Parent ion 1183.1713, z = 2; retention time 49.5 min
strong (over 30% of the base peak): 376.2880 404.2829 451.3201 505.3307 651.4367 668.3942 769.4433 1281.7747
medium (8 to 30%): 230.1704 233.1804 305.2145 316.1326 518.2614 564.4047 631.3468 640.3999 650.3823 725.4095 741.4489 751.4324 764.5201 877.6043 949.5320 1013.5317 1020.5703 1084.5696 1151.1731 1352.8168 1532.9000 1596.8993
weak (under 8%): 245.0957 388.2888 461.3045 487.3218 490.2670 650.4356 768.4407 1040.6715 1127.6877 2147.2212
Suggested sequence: (+304.21)-VTYTPM(+15.99)APGSYLISIK(+304.21) (0.99)
Modified residues: a TMTpro tag on the N-terminus, oxidation on M6 and a TMTpro tag on K16 | Elemental formula: C97[13C]14H179N19[15N]4O30S | Calculated monoisotopic mass: 2364.3260 Da | Error: +0.9 ppm | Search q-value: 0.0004 | From protein: Filamin-A (FLNA, P21333) | Protein positions: 2485-2500 | Neutral mass: 2364.328 Da
Assigned peaks:
451.3201  y1+
564.4047  y2+
651.4367  y3+
764.5201  y4+
877.6043  y5+
1040.6715  y6+
1281.7747  y9+
1352.8168  y10+
1596.8993  y12+
404.2829  b1+
505.3307  b2+
668.3942  b3+
769.4433  b4+
1013.5317  b6+
1084.5696  b7+
1532.9000  y12-CH4SO+
487.3218  b2-H2O+
650.3823  b3-H2O+
751.4324  b4-H2O+
949.5320  b6-CH4SO+
1020.5703  b7-CH4SO+
376.2880  a1+
640.3999  a3+
741.4489  a4+
1151.1731  parent-CH4SO++
245.0957  internal-PM(+15.99)
316.1326  internal-PM(+15.99)A
518.2614  internal-PGSYL
631.3468  internal-PGSYLI
305.2145  intact tag

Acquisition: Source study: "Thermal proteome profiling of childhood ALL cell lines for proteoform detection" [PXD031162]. This one is from Homo sapiens. Recorded for this sample: material: cells; health: childhood B cell precursor acute lymphoblastic leukemia; extract: soluble protein after heat treatment; fraction: 56. Cleavage enzyme: trypsin. Acquisition: HCD on Q Exactive HF.